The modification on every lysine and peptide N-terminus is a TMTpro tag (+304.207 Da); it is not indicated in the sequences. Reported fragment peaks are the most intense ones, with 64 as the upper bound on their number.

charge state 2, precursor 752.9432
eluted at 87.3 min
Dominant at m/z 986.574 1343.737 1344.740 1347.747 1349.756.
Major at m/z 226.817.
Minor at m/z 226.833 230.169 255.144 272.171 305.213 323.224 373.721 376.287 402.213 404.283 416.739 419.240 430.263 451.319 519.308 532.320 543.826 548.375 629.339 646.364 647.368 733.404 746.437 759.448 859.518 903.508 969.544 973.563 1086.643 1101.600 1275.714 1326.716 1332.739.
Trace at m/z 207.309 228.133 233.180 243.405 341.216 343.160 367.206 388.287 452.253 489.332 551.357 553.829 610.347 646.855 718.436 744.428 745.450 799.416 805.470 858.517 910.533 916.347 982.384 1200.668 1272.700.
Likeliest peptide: VDQVLNLFPR (99%)
Calculated monoisotopic mass: 1503.8734 Da
Precursor error: -1.0 ppm
Matched intensity: 35%
Bond coverage: 8 of 9
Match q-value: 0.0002
Protein match: HD-GYP domain-containing protein (Bd1762, Q6MM79)
Position in protein: 79-88
Organism: Bdellovibrio bacteriovorus
Observed mass: 1503.872 Da
Ions assigned:
255.144: y2-NH3
272.171: y2
305.213: whole tag
341.216: int. QVL
343.160: int. DQV
376.287: a1
402.213: y3-NH3
404.283: b1
419.240: y3
519.308: b2
532.320: y4
629.339: y5-NH3
646.364: y5
647.368: b3
718.436: a4
744.428: parent-NH3^2+
746.437: b4
759.448: y6
858.517: y7
859.518: b5
969.544: y8-NH3
973.563: b6
986.574: y8
1086.643: b7
1101.600: y9

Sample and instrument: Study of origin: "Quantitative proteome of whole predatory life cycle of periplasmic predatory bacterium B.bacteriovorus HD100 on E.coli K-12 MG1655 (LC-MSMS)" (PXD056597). The analysed material came from Bdellovibrio bacteriovorus HD100. Experimental condition: strain: HD100 and K-12 MG1655; material: cell pellet; genotype: wild type; medium: Ca/HEPES buffer. The peptides result from digestion with trypsin. Acquisition was done on Orbitrap Fusion Lumos.